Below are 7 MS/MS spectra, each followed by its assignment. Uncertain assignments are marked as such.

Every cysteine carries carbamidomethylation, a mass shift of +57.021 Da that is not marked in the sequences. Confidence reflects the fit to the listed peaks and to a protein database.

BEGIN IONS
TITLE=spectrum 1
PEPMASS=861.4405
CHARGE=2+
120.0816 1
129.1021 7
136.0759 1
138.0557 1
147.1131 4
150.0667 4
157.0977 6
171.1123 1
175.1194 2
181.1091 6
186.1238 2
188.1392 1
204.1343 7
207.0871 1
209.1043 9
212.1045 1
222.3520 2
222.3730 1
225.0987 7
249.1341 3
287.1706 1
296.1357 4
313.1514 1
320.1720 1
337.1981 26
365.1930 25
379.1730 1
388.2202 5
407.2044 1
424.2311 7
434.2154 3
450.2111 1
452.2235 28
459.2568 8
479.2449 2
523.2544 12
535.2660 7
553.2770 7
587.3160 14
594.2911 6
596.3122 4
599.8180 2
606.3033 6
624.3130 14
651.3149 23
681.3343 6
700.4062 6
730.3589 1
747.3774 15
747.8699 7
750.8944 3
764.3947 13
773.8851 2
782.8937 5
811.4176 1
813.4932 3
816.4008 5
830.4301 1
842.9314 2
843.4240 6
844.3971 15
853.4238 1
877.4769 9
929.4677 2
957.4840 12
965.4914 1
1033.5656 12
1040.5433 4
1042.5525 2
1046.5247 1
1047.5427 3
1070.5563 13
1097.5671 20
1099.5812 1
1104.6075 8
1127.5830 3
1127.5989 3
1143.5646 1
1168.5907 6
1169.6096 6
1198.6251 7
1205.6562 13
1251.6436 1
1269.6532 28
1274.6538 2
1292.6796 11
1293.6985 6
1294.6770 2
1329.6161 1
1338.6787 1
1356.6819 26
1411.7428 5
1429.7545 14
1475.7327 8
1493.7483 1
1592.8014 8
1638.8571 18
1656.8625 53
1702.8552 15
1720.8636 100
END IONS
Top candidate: GVAHSTAGYLLGAAM[+15.9949]TGK selected as M+1 (99%)
From protein: Acetyl-coenzyme A synthetase (SMACR_04207, A0A8S8ZCQ0) | Precursor neutral mass: 1720.866 Da (M+1 peak)
Peak annotations: 129.1021 [a2]; 136.0759 [Imm-Y]; 147.1131 [y1]; 157.0977 [b2]; 171.1123 [int(VA)]; 181.1091 [int(AH-CO)]; 186.1238 [y2-H2O]; 204.1343 [y2]; 207.0871 [int(HS-H2O)]; 209.1043 [int(AH)]; 225.0987 [int(HS)]; 287.1706 [y3-H2O]; 296.1357 [int(AHS)]; 337.1981 [a4]; 365.1930 [b4]; 388.2202 [y4-CH4SO]; 424.2311 [a5]; 434.2154 [b5-H2O]; 452.2235 [b5]; 459.2568 [y5-CH4SO]; 479.2449 [b10^2]; 523.2544 [y5]; 535.2660 [b6-H2O]; 553.2770 [b6]; 587.3160 [y7-CH4SO]; 594.2911 [y6]; 596.3122 [a7]; 599.8180 [b13^2]; 606.3033 [b7-H2O]; 624.3130 [b7]; 651.3149 [y7]; 681.3343 [b8]; 747.3774 [y15^2]; 750.8944 [y16-CH4SO^2]; 764.3947 [y8]; 773.8851 [y16-H2O^2]; 782.8937 [y16^2]; 816.4008 [a9]; 844.3971 [b9]; 877.4769 [y9]; 957.4840 [b10]; 1033.5656 [y11-CH4SO]; 1040.5433 [y10]; 1070.5563 [b11]; 1097.5671 [y11]; 1104.6075 [y12-CH4SO]; 1127.5830 [b12]; 1168.5907 [y12]; 1198.6251 [b13]; 1205.6562 [y13-CH4SO]; 1251.6436 [b14-H2O]; 1269.6532 [b14]; 1292.6796 [y14-CH4SO]; 1338.6787 [y14-H2O]; 1356.6819 [y14]; 1475.7327 [y15-H2O]; 1493.7483 [y15]; 1720.8636 [precursor]

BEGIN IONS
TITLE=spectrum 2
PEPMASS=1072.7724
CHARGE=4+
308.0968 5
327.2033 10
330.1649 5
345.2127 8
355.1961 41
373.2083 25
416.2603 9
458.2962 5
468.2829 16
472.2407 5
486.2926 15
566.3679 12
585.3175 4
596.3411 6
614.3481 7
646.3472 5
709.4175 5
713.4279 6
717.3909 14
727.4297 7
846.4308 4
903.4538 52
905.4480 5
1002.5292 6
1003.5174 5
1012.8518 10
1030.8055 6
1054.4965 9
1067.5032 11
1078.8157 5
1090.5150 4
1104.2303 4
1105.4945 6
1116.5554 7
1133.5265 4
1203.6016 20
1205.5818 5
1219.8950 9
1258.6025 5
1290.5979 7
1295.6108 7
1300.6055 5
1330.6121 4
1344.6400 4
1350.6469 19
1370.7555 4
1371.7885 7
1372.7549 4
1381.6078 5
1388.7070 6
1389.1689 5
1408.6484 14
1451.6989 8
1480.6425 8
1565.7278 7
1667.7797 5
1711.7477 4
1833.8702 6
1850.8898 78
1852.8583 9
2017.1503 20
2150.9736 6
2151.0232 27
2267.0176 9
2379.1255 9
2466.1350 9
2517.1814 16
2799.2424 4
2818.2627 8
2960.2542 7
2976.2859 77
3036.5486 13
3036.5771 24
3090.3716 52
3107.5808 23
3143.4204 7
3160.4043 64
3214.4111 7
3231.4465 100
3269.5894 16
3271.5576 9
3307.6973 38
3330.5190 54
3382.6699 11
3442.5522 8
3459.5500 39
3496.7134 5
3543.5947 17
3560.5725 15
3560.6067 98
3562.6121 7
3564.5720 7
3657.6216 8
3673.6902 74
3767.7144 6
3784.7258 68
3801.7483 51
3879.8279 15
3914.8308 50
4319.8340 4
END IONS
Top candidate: SATILQLTEVAALCNDAHLDYHPSTNTFSNVGEATEGALR selected as M+1 (98%)
From protein: Calcium-transporting ATPase (SMACR_04583, A0A8S8ZYZ3) | Precursor neutral mass: 4287.060 Da (M+1 peak)
Peak annotations: 330.1649 [int(TEV)]; 345.2127 [a4]; 355.1961 [b4-H2O]; 373.2083 [b4]; 416.2603 [y4]; 458.2962 [a5]; 468.2829 [b5-H2O]; 472.2407 [int(QLTE)]; 486.2926 [b5]; 596.3411 [b6-H2O]; 614.3481 [b6]; 646.3472 [y6]; 709.4175 [b7-H2O]; 717.3909 [y7]; 727.4297 [b7]; 846.4308 [y8]; 903.4538 [y9]; 1002.5292 [y10]; 1067.5032 [y20-NH3^2]; 1116.5554 [y11]; 1133.5265 [y21^2]; 1203.6016 [y12]; 1258.6025 [y23^2]; 1350.6469 [y13]; 1408.6484 [y26^2]; 1451.6989 [y14]; 1565.7278 [y15]; 1833.8702 [y18-NH3]; 1850.8898 [y18]; 2151.0232 [y20]; 2379.1255 [y22]; 2517.1814 [b23-NH3]; 2799.2424 [y26-NH3]; 2976.2859 [y27]; 3143.4204 [y29-NH3]; 3160.4043 [y29]; 3214.4111 [y30-NH3]; 3231.4465 [y30]; 3330.5190 [y31]; 3442.5522 [y32-NH3]; 3459.5500 [y32]; 3543.5947 [y33-NH3]; 3560.6067 [y33]; 3673.6902 [y34]; 3784.7258 [y35-NH3]; 3801.7483 [y35]; 3914.8308 [y36]

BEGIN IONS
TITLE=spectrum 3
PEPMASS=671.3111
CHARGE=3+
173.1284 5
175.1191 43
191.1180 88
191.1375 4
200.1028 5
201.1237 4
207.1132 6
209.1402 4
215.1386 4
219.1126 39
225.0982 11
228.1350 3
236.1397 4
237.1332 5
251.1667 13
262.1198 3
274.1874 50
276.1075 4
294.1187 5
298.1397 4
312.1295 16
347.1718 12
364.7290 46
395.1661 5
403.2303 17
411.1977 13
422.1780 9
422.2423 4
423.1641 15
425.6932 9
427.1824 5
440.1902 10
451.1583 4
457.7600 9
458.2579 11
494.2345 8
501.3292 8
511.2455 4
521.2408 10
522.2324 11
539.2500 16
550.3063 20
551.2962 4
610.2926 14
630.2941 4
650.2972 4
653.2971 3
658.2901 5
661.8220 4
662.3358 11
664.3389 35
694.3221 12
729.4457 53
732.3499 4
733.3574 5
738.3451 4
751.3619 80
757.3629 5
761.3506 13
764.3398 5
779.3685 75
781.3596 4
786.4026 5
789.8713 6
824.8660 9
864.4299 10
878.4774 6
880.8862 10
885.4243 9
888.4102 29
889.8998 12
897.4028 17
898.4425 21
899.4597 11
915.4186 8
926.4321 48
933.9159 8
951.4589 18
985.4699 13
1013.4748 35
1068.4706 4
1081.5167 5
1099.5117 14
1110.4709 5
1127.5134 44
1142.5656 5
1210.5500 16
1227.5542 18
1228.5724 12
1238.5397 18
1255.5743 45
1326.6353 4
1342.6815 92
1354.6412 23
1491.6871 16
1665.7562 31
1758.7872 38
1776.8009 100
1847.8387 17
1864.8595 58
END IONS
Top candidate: FAQSSHVQNSFS[+27.9949]NFEVR (75%); else FAQSSHVQNS[+27.9949]FSNFEVR (15%)
The peaks do not settle the modification site.
From protein: Nucleoporin POM33 (SMACR_00774, A0A8S8ZVA8) | Precursor neutral mass: 2010.911 Da
Peak annotations, assuming the first: 175.1191 [y1]; 191.1180 [a2]; 200.1028 [int(AQ)]; 209.1402 [int(HV-CO)]; 219.1126 [b2]; 225.0982 [int(SH)]; 228.1350 [int(VQ)]; 237.1332 [int(HV)]; 262.1198 [int(NF)]; 274.1874 [y2]; 294.1187 [int(SSH-H2O)]; 312.1295 [int(SSH)]; 347.1718 [b3]; 403.2303 [y3]; 411.1977 [int(SSHV)]; 440.1902 [int(QSSH)]; 521.2408 [b5]; 550.3063 [y4]; 658.2901 [b6]; 664.3389 [y5]; 757.3629 [b7]; 761.3506 [y6-H2O]; 779.3685 [y6]; 781.3596 [y13-NH3^2]; 789.8713 [y13^2]; 824.8660 [y14-NH3^2]; 885.4243 [b8]; 888.4102 [y15-H2O^2]; 897.4028 [y15^2]; 926.4321 [y7]; 1013.4748 [y8]; 1068.4706 [b10-H2O]; 1110.4709 [y9-NH3]; 1127.5134 [y9]; 1238.5397 [y10-NH3]; 1255.5743 [y10]; 1354.6412 [y11]; 1491.6871 [y12]; 1665.7562 [y14]; 1776.8009 [y15-NH3]; 1847.8387 [y16-NH3]; 1864.8595 [y16]

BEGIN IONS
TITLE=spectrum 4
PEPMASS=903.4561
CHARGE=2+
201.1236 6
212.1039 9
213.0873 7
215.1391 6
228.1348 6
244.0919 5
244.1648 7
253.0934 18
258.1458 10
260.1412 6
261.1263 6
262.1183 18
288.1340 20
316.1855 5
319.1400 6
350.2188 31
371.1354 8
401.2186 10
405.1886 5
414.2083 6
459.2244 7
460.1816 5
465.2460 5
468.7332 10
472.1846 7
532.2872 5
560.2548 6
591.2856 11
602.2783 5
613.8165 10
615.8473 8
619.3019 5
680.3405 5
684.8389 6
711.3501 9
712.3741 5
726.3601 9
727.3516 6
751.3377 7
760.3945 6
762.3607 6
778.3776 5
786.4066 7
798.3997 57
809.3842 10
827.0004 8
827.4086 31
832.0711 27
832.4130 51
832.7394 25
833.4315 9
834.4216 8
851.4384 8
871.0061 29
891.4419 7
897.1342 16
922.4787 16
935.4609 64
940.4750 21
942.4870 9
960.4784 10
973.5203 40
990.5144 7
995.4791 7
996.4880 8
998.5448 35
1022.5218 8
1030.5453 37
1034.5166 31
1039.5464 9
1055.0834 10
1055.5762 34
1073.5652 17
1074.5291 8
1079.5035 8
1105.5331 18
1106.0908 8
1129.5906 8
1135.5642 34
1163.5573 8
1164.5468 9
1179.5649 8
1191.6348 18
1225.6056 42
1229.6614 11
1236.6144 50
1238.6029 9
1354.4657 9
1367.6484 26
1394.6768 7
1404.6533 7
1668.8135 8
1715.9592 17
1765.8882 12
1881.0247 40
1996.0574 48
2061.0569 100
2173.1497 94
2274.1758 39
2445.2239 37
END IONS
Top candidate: TWLLQENSPGFWQAK selected as M+1 (50%)
Precursor neutral mass: 1804.898 Da (M+1 peak)
Peak annotations: 201.1236 [y2-NH3]; 260.1412 [a2]; 288.1340 [b2]; 401.2186 [b3]; 532.2872 [y4]; 833.4315 [y7]; 1034.5166 [y9]; 1163.5573 [y10]

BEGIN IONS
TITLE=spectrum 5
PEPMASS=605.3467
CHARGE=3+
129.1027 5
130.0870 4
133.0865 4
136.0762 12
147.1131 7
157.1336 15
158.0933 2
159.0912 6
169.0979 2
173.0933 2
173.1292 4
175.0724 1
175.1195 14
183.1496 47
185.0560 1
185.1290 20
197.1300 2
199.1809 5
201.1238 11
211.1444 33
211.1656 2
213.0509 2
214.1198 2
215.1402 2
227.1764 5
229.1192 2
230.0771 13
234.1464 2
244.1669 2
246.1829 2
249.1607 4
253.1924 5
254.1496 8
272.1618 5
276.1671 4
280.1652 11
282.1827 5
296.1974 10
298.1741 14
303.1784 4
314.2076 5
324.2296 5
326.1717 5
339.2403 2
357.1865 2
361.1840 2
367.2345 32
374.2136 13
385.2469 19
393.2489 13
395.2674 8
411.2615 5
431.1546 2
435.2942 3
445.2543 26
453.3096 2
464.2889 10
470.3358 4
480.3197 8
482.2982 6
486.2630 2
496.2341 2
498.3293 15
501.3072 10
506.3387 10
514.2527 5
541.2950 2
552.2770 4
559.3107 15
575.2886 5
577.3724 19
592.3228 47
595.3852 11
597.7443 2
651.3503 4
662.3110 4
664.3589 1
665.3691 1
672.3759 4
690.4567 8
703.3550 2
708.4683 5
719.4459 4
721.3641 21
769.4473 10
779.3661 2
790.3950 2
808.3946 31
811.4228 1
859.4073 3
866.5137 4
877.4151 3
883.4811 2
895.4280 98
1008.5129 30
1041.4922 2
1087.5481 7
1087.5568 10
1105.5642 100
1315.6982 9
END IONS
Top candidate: IALSLPIPLSSEFAAQR selected as M+1 (95%)
From protein: Guided entry of tail-anchored proteins 1 (GET1, A0A8S8ZAA1) | Precursor neutral mass: 1813.018 Da (M+1 peak)
Peak annotations: 157.1336 [a2]; 158.0933 [y1-NH3]; 173.1292 [int(LS-CO)]; 175.0724 [int(SS)]; 175.1195 [y1]; 183.1496 [int(LP-CO)]; 185.1290 [b2]; 201.1238 [int(LS)]; 211.1444 [int(LP)]; 254.1496 [int(ALS-H2O)]; 272.1618 [int(ALS)]; 280.1652 [int(SLP-H2O)]; 296.1974 [int(LSL-H2O)]; 298.1741 [int(SLP)]; 303.1784 [y2]; 314.2076 [int(LSL)]; 324.2296 [int(LPI)]; 357.1865 [y3-NH3]; 361.1840 [y6^2]; 367.2345 [b4-H2O]; 374.2136 [y3]; 385.2469 [b4]; 411.2615 [int(LSLP)]; 445.2543 [y4]; 470.3358 [a5]; 480.3197 [b5-H2O]; 498.3293 [b5]; 514.2527 [int(PLSSE)]; 575.2886 [y5-NH3]; 577.3724 [b6-H2O]; 592.3228 [y5]; 595.3852 [b6]; 690.4567 [b7-H2O]; 703.3550 [y6-H2O]; 708.4683 [b7]; 721.3641 [y6]; 790.3950 [y7-H2O]; 808.3946 [y7]; 877.4151 [y8-H2O]; 895.4280 [y8]; 1008.5129 [y9]; 1087.5568 [y10-H2O]; 1105.5642 [y10]; 1315.6982 [y12]

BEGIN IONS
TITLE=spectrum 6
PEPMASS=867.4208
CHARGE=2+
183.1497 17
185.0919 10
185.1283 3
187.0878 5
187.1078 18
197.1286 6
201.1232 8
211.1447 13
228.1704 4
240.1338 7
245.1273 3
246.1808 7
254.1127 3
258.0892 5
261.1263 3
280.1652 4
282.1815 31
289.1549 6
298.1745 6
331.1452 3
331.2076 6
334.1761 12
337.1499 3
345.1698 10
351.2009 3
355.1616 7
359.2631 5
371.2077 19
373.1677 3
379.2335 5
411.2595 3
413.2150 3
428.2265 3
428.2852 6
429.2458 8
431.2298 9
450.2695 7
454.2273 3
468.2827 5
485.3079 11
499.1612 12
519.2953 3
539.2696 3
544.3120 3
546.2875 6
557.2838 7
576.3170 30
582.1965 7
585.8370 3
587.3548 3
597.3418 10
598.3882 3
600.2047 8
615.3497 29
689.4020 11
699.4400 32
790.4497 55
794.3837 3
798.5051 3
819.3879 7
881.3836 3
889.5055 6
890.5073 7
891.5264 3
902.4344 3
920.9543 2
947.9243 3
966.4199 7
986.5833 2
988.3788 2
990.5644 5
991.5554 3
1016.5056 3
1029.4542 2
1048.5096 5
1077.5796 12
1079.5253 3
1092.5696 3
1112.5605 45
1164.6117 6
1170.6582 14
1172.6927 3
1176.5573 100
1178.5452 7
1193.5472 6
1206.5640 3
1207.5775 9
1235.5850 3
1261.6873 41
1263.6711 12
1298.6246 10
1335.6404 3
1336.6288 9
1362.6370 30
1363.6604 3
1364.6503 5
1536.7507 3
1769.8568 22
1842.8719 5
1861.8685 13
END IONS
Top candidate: ALWWPIM[+15.9949]SADEIER selected as M+1 (99%)
From protein: NmrA-like domain-containing protein (SMACR_03511, A0A8S8ZJ96) | Precursor neutral mass: 1732.827 Da (M+1 peak)
Peak annotations: 185.1283 [b2]; 371.2077 [b3]; 546.2875 [y4]; 557.2838 [b4]; 819.3879 [y7]; 966.4199 [y8]; 1112.5605 [y10-CH4SO]; 1176.5573 [y10]; 1362.6370 [y11]

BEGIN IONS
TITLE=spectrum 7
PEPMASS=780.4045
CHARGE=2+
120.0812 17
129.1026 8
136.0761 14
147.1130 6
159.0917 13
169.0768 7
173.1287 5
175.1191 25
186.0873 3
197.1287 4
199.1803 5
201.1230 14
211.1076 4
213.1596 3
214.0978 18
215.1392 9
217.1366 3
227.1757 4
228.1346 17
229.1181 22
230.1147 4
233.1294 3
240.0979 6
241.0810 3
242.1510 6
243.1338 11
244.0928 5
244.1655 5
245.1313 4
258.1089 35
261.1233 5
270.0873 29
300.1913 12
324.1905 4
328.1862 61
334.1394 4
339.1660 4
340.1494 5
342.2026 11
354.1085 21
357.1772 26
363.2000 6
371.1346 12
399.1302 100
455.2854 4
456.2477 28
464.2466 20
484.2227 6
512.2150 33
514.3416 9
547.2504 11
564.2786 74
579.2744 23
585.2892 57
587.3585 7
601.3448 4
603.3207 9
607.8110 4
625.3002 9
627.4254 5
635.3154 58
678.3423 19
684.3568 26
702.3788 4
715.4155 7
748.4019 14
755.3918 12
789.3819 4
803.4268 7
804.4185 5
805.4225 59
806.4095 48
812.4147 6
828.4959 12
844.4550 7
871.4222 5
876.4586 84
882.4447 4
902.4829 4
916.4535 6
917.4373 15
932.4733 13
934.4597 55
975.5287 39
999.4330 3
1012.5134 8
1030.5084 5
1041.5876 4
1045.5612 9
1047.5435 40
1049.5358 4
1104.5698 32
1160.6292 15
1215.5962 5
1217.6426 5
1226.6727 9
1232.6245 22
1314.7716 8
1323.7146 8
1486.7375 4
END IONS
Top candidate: [+27.9949]-SIVQEVAGLAPYER (90%)
Precursor error: -3.0 ppm | From protein: 60S ribosomal protein L36 (SMACR_04580, A0A8S9A4U4) | Precursor neutral mass: 1558.794 Da
Peak annotations: 136.0761 [Imm-Y]; 175.1191 [y1]; 201.1230 [a2]; 211.1076 [b2-H2O]; 213.1596 [int(IV)]; 228.1346 [int(VQ)]; 229.1181 [b2]; 230.1147 [int(QE-CO)]; 233.1294 [int(PY-CO)]; 240.0979 [int(QE-H2O)]; 242.1510 [int(AGL)]; 258.1089 [int(QE)]; 261.1233 [int(PY)]; 300.1913 [a3]; 328.1862 [b3]; 339.1660 [int(VQE-H2O)]; 357.1772 [int(VQE)]; 456.2477 [b4]; 547.2504 [y4-NH3]; 564.2786 [y4]; 585.2892 [b5]; 607.8110 [y11-H2O^2]; 635.3154 [y5]; 684.3568 [b6]; 748.4019 [y6]; 755.3918 [b7]; 805.4225 [y7]; 812.4147 [b8]; 876.4586 [y8]; 975.5287 [y9]; 1104.5698 [y10]; 1215.5962 [y11-NH3]; 1232.6245 [y11]

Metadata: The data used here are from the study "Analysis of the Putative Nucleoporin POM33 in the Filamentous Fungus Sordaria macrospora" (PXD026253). This sample is of Sordaria macrospora origin. Mycelium grown 3 d in liquid BMM; anti-TagRFP-T immunoprecipitation on Protein G Dynabeads; SDS-PAGE, lanes cut into 4 pieces, tryptic in-gel digestion, C18 StageTips; nanoLC C18 94 min gradient, Q Exactive HF, top10 HCD DDA; MaxQuant LFQ. Proteins were subjected to digestion with trypsin. Acquisition was done on Q Exactive HF. Peaks come from MaxQuant's processed lists, in which most multiply charged fragments are given as 1+.